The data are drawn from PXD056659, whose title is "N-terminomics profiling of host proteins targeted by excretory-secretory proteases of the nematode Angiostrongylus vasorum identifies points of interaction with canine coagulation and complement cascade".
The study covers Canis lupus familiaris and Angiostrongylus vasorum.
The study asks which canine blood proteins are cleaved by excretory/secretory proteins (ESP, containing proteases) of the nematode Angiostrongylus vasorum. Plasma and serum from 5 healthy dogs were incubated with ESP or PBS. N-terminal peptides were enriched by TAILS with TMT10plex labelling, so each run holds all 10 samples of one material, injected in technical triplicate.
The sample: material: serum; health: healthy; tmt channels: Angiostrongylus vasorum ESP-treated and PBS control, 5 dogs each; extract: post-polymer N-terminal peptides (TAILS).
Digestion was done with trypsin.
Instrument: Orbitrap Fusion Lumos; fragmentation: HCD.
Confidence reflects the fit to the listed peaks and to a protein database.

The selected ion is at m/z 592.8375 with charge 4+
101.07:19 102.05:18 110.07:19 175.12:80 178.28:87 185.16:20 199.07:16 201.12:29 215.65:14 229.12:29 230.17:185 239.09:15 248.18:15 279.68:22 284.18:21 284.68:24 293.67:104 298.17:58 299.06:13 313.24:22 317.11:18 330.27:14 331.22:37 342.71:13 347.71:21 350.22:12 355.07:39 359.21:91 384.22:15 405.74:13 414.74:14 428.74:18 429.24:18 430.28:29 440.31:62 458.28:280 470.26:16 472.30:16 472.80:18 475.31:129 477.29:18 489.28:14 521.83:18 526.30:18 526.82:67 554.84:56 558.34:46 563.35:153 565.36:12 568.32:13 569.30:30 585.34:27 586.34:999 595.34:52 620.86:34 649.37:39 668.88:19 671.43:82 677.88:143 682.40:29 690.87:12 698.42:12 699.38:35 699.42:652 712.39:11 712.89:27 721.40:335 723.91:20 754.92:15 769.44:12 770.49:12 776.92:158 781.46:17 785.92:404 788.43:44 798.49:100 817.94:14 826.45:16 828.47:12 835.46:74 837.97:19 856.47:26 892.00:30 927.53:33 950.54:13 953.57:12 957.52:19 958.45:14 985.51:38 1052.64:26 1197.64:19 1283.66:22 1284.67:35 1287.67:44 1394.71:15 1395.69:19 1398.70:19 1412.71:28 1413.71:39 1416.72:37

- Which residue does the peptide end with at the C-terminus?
  Arginine (R)

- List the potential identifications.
  [+229.1629]-EVQLVESRGDLVK[+100.0160]PGGSLR
Estimated probability: 90%

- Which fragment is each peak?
  b3 586.34
b4 699.42
y14^2 785.92
y13^2 721.40
b2 458.28
whole tag 230.17
y14-H2O^2 776.92
y12^2 677.88
y6^2 293.67
b5 798.49
b1 359.21
a4 671.43
y1 175.12
y15^2 835.46
a3 558.34
a1 331.22
b6 927.53
b13^2 892.00
b3-NH3 569.30
int(VE) 229.12
b4-NH3 682.40
a2 430.28
int(SL) 201.12
imm Q 101.07
y12-H2O^2 668.88
imm E 102.05
b5-NH3 781.46
y15-H2O^2 826.45
int(QLVE) 470.26
y5 489.28
b3-H2O 568.32
a5 770.49
y13-H2O^2 712.39

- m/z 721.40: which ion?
  Ion y13^2 is the peak at m/z 721.40: the last 13 residues (SRGDLVKPGGSLR), charge 2+.

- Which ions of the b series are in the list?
  b1, b2, b3, b4, b5, b6 and b13.

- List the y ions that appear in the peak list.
  y1, y5, y6, y12, y13, y14 and y15.

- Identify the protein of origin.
  Ig-like domain-containing protein (A0A8C0S706, Canis lupus), residues 30 to 48.